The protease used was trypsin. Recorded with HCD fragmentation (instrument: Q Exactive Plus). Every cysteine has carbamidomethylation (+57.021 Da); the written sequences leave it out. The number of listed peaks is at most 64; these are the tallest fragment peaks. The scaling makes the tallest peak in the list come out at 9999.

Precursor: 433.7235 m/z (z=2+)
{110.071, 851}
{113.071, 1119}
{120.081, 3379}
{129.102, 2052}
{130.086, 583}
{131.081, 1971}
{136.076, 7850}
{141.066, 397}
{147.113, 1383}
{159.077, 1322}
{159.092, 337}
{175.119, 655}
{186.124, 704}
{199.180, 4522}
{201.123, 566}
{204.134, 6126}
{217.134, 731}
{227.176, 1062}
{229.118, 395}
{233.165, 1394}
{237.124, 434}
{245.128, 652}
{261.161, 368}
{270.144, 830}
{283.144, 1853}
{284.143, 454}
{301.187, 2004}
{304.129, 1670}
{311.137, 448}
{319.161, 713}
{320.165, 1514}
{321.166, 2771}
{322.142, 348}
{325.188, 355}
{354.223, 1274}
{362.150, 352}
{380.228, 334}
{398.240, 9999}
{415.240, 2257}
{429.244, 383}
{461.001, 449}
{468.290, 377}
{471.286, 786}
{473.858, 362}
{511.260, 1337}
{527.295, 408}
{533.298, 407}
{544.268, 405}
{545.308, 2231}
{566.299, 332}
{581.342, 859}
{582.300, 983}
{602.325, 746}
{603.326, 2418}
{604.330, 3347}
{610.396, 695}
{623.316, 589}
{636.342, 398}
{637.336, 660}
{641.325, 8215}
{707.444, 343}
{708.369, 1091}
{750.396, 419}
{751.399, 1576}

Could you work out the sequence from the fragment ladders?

Precursor: m/z 433.7235; charge: 2+; neutral mass: 865.432 Da.

The y series goes from the C-terminus, and its starting value is water plus a proton (19.018):
y1 147.113: +128.095 = K
y2 204.134: +57.021 = G
y3 301.187: +97.053 = P
y4 398.240: +97.053 = P
y5 545.308: +147.068 = F
y6 708.369: +163.061 = Y
Final y -> MH+: 158.07 = a gap consistent with A + S, or G + T

b ladder as read from the N-terminus, with a proton (1.007) as the base:
b2 159.077: +158.070 = a gap consistent with A + S, or G + T
b3 322.142: +163.065 = Y

Reading, N- to C-terminus: [gap 158.070]YFPPGK (unresolved stretches are given as masses).

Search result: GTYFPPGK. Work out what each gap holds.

158.070 Da is GT, whose residues add up to 158.069.
Whole peptide: calculated 865.433 Da, measured 865.432.

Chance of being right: 0.99
Marked peaks: 398.240: y4, 136.076: Y immonium, 204.134: y2, 120.081: F immonium, 545.308: y5, 129.102: y1-H2O, 301.187: y3, 131.081: a2, 283.144: YF-CO internal, 304.129: b3-H2O, 147.113: y1, 159.077: b2, 708.369: y6, 217.134: FP-CO internal, 186.124: y2-H2O, 245.128: FP internal, 130.086: y1-NH3, 311.137: YF internal, 141.066: b2-H2O, 322.142: b3, 380.228: y4-H2O